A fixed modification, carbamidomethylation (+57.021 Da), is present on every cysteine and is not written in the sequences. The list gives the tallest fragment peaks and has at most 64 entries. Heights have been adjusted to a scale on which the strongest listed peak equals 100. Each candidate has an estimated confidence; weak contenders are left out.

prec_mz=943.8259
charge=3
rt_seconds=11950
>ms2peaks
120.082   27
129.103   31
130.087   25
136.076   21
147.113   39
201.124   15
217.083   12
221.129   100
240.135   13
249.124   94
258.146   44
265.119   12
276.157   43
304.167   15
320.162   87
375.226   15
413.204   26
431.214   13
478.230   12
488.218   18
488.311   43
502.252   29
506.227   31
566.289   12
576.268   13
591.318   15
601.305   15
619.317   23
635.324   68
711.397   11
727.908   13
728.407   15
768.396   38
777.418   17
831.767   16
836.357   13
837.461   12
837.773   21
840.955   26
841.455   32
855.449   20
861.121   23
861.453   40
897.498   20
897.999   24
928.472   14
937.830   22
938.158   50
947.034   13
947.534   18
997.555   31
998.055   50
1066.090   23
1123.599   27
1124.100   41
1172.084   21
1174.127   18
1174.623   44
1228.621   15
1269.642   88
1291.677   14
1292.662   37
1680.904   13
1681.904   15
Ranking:
- TFAYTN(+0.98)HTVLPEALERWPVDLVEK | confident, 99%
PTMs: deamidation on N6; Molecular formula: C131H197N31O39; Calculated monoisotopic mass: 2828.4385 Da; Precursor error: +6.1 ppm; Bond coverage: 14 of 23; Source protein: Glycogen phosphorylase, liver form (PYGL, P06737); Protein positions: 372-395; Measured neutral mass: 2828.456 Da
Fragment ions:
221.129	a2
249.124	b2
320.162	b3
938.158	precursor-NH3+++
998.055	y17++ M+1
258.146	y2-H2O
1174.623	y20++ M+1
488.311	y4
276.157	y2
1124.100	y19++ M+1
861.453	y22+++ M+1
147.113	y1
841.455	y14++ M+1
129.103	y1-H2O
997.555	y17++
120.082	F immonium
1123.599	y19++
840.955	y14++
130.087	y1-NH3
897.999	y15++ M+1
1066.090	y18++
861.121	y22+++
136.076	Y immonium
897.498	y15++
1174.127	y20++
947.534	y16++ M+1
201.124	int TV
1681.904	y14 M+1
375.226	y3
728.407	y12++ M+1
727.908	y12++
836.357	b7
1680.904	y14
947.034	y16++
217.083	int TN(+0.98)
265.119	int YT

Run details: The sample comes from Homo sapiens. Recorded for this sample: method: Q Exactive, LC-MS/MS. The proteins had been digested by trypsin. Fragment ions were generated by HCD.